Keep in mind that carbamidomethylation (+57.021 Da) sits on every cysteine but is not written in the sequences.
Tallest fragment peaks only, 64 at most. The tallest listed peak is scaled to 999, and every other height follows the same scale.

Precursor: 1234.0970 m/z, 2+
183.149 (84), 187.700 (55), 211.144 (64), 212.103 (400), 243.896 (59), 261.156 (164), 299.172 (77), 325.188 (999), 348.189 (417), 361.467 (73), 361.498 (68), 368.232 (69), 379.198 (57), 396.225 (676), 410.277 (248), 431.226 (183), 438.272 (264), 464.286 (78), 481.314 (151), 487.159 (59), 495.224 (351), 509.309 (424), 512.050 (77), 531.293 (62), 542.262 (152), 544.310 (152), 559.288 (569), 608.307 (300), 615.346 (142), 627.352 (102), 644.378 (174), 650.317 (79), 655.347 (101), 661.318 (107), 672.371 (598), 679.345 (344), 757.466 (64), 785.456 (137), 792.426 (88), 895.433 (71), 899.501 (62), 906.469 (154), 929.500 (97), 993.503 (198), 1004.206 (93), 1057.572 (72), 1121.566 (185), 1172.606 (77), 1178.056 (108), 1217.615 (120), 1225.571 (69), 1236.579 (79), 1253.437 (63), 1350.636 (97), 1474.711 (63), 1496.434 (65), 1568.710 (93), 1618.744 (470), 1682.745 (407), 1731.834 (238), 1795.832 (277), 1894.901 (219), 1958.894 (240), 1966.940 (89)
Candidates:
- IPNLAYINW(+31.99)NDQSNLALM(+15.99)SNK - 90%
PTMs: dioxidation on W9 and oxidation on M18; Error: -2.2 ppm; Share of listed intensity explained: 83%; Protein's organism: Saccharomyces cerevisiae; Residues the ladder does not order: I1-P2, N10-D11, N20-K21
Fragment matches: 325.188 -> b3; 396.225 -> int. PNLA; 672.371 -> b6; 559.288 -> int. PNLAY; 1618.744 -> y14-CH4SO; 509.309 -> b5; 348.189 -> y3; 1682.745 -> y14; 212.103 -> int. PN; 495.224 -> y4; 679.345 -> y6; 608.307 -> y5; 1795.832 -> y15; 438.272 -> b4; 410.277 -> a4; 1958.894 -> y16; 1731.834 -> y15-CH4SO; 1894.901 -> y16-CH4SO; 993.503 -> y9; 1121.566 -> y10; 431.226 -> y4-CH4SO; 644.378 -> a6; 261.156 -> y2; 906.469 -> y8; 544.310 -> y5-CH4SO; 481.314 -> a5; 615.346 -> y6-CH4SO; 785.456 -> b7; 655.347 -> b6-NH3; 1350.636 -> y12; 1568.710 -> y13; 792.426 -> y7; 183.149 -> a2; 299.172 -> int. NLA; 1057.572 -> y10-CH4SO; 211.144 -> b2; 757.466 -> a7; 1474.711 -> b12; 899.501 -> b8

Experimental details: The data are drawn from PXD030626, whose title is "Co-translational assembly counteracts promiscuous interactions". The specimen is from Saccharomyces cerevisiae. The sample: material: affinity pull-down eluate. Proteins were proteolysed with trypsin. Note that the instrument was Orbitrap Fusion Lumos. Fragments with a clear isotope pattern were recalculated as singly charged ions.